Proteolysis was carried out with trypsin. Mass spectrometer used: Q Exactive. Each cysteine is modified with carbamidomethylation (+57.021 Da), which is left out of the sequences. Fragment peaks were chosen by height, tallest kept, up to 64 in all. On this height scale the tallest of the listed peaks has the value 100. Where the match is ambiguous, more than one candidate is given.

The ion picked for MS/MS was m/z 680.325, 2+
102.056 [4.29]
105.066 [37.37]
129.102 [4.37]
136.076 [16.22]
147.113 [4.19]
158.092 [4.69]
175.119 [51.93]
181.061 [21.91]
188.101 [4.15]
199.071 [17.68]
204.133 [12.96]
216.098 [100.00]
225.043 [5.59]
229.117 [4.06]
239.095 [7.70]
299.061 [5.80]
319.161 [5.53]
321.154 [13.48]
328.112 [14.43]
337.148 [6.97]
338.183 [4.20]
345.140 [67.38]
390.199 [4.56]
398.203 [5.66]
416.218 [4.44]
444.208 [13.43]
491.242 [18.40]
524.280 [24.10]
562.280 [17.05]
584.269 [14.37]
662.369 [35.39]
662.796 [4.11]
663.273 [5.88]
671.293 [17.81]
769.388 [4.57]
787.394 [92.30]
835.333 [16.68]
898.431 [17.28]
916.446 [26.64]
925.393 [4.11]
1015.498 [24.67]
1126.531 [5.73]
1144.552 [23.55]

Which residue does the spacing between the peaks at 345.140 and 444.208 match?
Taking the difference yields 99.068, in agreement with valine (V), residue mass 99.068.

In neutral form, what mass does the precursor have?
Evaluating 2 × (m/z − 1.00728) gives 1358.635 Da.

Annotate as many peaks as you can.
102.056,E immonium
129.102,y1-H2O
147.113,y1
188.101,a2
199.071,b2-NH3
204.133,y2
216.098,b2
229.117,int. EV
319.161,y3
328.112,b3-NH3
345.140,b3
390.199,y4
398.203,int. PQAT
444.208,b4
491.242,y5
562.280,y6
584.269,int. PQATAD
769.388,y8-H2O
787.394,y8
898.431,y9-H2O
916.446,y9
1015.498,y10
1126.531,y11-H2O
1144.552,y11

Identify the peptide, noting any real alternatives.
SQEVEPQATADGK [99%]

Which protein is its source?
Uncharacterized protein (FRAAL0837, Q0RSF7), residues 233 to 245.